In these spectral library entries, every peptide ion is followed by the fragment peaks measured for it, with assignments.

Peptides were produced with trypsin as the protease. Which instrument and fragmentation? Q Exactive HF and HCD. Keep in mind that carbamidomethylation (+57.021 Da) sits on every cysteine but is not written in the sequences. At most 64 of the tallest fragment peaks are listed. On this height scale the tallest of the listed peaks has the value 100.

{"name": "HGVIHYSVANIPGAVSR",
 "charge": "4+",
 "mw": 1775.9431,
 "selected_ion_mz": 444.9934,
 "m_z": [120.081,127.087,129.102,130.086,131.118,136.076,143.118,147.113,149.045,155.081,157.134,158.092,159.092,159.111,167.056,169.134,170.060,171.112,175.119,183.113,185.129,185.165,186.088,187.110,187.144,195.089,197.129,199.181,200.141,201.123,213.160,215.139,226.119,228.136,229.118,242.151,245.125,261.158,262.151,288.203,293.670,294.152,297.193,341.018,359.029,361.220,397.698,407.240,416.249,429.088,432.258,489.278,544.299,547.305,548.287,569.307,586.331,649.367,659.319,677.328,707.372,760.391,775.437,776.402],
 "abundance": [39,10,40,14,9,71,12,26,21,18,9,10,9,7,6,12,7,12,42,6,10,100,7,8,20,10,7,9,7,29,26,7,17,6,11,7,12,6,11,14,11,6,8,29,57,10,7,11,8,6,16,80,17,7,17,6,89,11,6,69,7,7,17,21],
 "assignment": ["","","","","","imm. Y","","","","","","y1-NH3","","","","","","","y1","","","","","","","b2","","","","","","","internal PGA","internal GAV","","","y2-NH3","","y2","","y6(2+)","b3","","","","y3","b7(2+)","b4","","","y4","y5","b5","y16(3+)","","y6-NH3","y6","","","","b6","","",""]}
ID confidence: almost certain

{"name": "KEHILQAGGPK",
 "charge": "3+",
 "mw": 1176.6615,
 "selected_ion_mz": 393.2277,
 "m_z": [120.081,127.086,129.102,130.086,131.118,136.076,138.054,138.066,147.113,149.022,155.081,165.015,173.093,175.119,183.077,199.180,223.156,226.154,228.635,242.150,244.166,249.098,251.152,258.145,267.109,272.171,275.129,295.103,301.187,358.209,377.193,378.176,380.190,395.204,408.190,429.246,444.260,463.265,480.297,491.263,506.245,508.287,521.271,539.291,540.279,557.306,573.291,591.322,604.349,621.378,670.388,688.384,729.750,1012.721],
 "abundance": [14,12,100,29,10,20,12,9,37,11,25,7,8,15,11,9,19,35,19,12,68,23,20,8,24,8,7,17,30,69,21,57,18,59,22,87,9,10,8,29,7,41,11,15,61,55,8,10,16,11,19,13,9,8],
 "assignment": ["","internal GP-CO","y1-H2O","y1-NH3","","","","","y1","","internal GP","","","","","","internal HI-CO","y2-H2O","","internal LQ","y2","internal EH-H2O","internal HI","b2","internal EH","","","","y3","y4","b3-H2O","b3-NH3","internal EHI","b3","","y5","","","a4","b4-NH3","","b4","","","y6-NH3","y6","","","b5-NH3","b5","y7","","",""]}
ID confidence: almost certain

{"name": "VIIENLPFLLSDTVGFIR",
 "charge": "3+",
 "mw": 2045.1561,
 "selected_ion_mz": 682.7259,
 "m_z": [120.081,129.102,136.076,143.118,147.113,157.133,171.113,173.129,175.119,183.149,185.165,199.181,200.140,201.123,203.066,213.160,214.159,215.140,217.134,227.176,228.134,228.649,230.078,233.165,242.150,243.134,244.094,245.129,261.159,271.176,286.103,288.204,326.243,327.202,343.164,357.176,358.217,435.273,456.242,470.261,471.214,475.265,492.293,552.299,555.284,569.331,570.350,583.340,591.363,637.391,665.389,666.373,692.410,714.383,779.462,807.436,827.464,876.452,894.468,926.536,1007.552,1039.619,1120.625,1364.752],
 "abundance": [72,14,23,10,8,6,7,17,42,9,95,17,9,13,6,55,7,10,25,13,7,6,7,8,13,18,11,34,6,10,6,9,9,6,10,36,23,11,9,17,8,7,71,11,12,28,8,6,34,8,14,10,50,7,7,41,7,15,100,20,44,6,13,12],
 "assignment": ["imm. F","","","","","","","internal LS-CO","y1","","a2","internal II-CO","internal NL-CO","internal LS","internal SD","b2","","internal IE-CO","internal PF-CO","internal II","internal NL","","","internal FL-CO","","internal IE","internal EN","internal PF","internal FL","y2-NH3","","y2","b3","","","internal IEN","","y3","","internal IIEN","","y4-NH3","y4","b5-NH3","","b5","","","y5","","b6-NH3","","y6","","b7","y7","","y8-H2O","y8","b8","y9","b9","","y12"]}
ID confidence: almost certain

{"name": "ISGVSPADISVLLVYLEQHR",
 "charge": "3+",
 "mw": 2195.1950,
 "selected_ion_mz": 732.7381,
 "m_z": [120.081,129.102,136.076,141.102,145.061,157.097,159.092,169.097,173.128,175.119,183.113,183.148,185.092,187.108,199.108,201.123,216.134,226.119,240.134,244.130,256.130,258.145,282.183,284.124,287.134,294.182,312.179,313.150,327.167,329.219,331.162,357.215,369.216,371.156,397.209,398.207,440.238,444.250,452.216,456.245,466.230,484.240,519.293,553.261,565.298,569.279,571.275,583.311,652.327,682.363,687.385,696.395,727.364,783.425,809.479,845.427,944.495,1026.548,1057.579,1170.663,1269.731,1356.763,1469.843,1584.879],
 "abundance": [30,47,30,14,6,22,6,23,61,41,15,7,11,18,7,57,15,13,71,30,10,33,7,58,8,7,12,21,6,43,17,9,18,34,25,7,21,8,8,9,11,21,10,8,14,32,8,10,8,34,8,12,6,7,8,100,82,6,83,84,28,70,13,8],
 "assignment": ["","internal GV-CO","imm. Y","internal PA-CO","internal SG","internal GV","","internal PA","a2","y1","b2-H2O","","internal SP","internal VS","","b2","","internal SGV-H2O","b3-H2O","internal SGV","internal SPA","b3","","internal PAD","","","y2","","","a4","internal SGVS","b4","","internal SPAD","internal PADI","","y3","b5","","","","internal PADIS","","","","y4","","internal PADISV","","y5","","","b8","","","y6","y7","b11","y8","y9","y10","y11","y12","y13"]}
ID confidence: almost certain

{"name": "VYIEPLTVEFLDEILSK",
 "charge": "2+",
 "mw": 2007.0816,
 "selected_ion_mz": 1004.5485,
 "m_z": [120.081,129.102,130.086,136.076,147.113,173.129,183.149,197.129,200.139,201.124,211.144,215.139,227.176,228.134,229.119,234.145,235.144,243.134,249.160,263.139,277.155,294.182,312.193,330.167,331.205,340.189,347.229,358.162,376.226,392.184,393.249,405.214,406.199,411.262,423.225,460.315,477.279,504.284,505.273,522.293,540.305,589.359,669.355,687.372,704.386,800.458,817.475,915.488,964.536,965.539,1044.528,1045.528,1093.577,1094.580,1157.610,1158.610,1192.649,1193.652,1293.695,1294.697,1407.788,1503.834,1504.836,1633.879],
 "abundance": [10,6,3,37,6,3,17,3,5,4,13,8,4,3,5,10,64,15,9,100,7,9,11,3,3,3,8,3,18,3,4,5,7,4,4,5,3,3,7,4,7,6,3,5,6,3,5,4,7,8,7,7,10,13,4,5,6,8,7,12,4,13,30,6],
 "assignment": ["imm. F","y1-H2O","y1-NH3","imm. Y","y1","internal TV-CO","internal PL-CO","internal LT-H2O","","internal TV","internal PL","internal LT","internal IL","","internal VE","y2","a2","internal IE","internal YI-CO","b2","internal YI","internal PLT-H2O","internal PLT","internal TVE","","internal IEP","y3","internal LDE","b3","","","","internal YIE","internal PLTV","","y4","","","b4","","internal PLTVE","y5","","internal PLTVEF","y6","","y7","","y8","y8 iso1","","","y9","y9 iso1","","","y10","y10 iso1","y11","","","y13","",""]}
ID confidence: almost certain